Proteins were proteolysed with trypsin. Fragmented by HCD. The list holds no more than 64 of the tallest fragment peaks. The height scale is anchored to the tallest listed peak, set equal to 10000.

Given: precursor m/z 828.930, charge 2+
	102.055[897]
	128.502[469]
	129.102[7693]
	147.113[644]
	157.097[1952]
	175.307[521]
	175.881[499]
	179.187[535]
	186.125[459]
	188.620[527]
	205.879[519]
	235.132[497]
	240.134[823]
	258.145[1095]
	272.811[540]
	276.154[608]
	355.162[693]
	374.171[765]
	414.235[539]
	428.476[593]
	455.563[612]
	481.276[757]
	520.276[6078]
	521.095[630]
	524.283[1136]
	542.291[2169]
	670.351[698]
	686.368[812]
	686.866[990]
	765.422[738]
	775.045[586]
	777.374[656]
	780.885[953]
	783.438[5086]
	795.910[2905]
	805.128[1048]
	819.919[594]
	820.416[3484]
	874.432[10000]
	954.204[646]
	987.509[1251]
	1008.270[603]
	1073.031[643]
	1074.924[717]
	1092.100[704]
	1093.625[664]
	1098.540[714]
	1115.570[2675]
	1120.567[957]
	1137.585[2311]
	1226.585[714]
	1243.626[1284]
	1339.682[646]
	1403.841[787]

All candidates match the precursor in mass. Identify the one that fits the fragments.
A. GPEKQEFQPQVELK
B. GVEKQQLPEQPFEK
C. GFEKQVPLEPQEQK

Option B.

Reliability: confident, 99%
Peak annotations: [(102.06, "E immonium"), (129.10, "a2"), (147.11, "y1"), (157.10, "b2"), (258.15, "a3"), (276.15, "y2"), (355.16, "PEQ internal"), (374.17, "PFE internal"), (414.24, "b4"), (520.28, "y4"), (524.28, "b5-H2O"), (542.29, "b5"), (670.35, "b6"), (686.37, "y11^2"), (686.87, "y11^2 isotope"), (765.42, "b7-H2O"), (777.37, "y6"), (783.44, "b7"), (819.92, "p-H2O^2"), (820.42, "p-NH3^2"), (874.43, "y7"), (987.51, "y8"), (1098.54, "y9-NH3"), (1115.57, "y9"), (1120.57, "b10-NH3"), (1137.59, "b10"), (1226.59, "y10-NH3"), (1243.63, "y10")]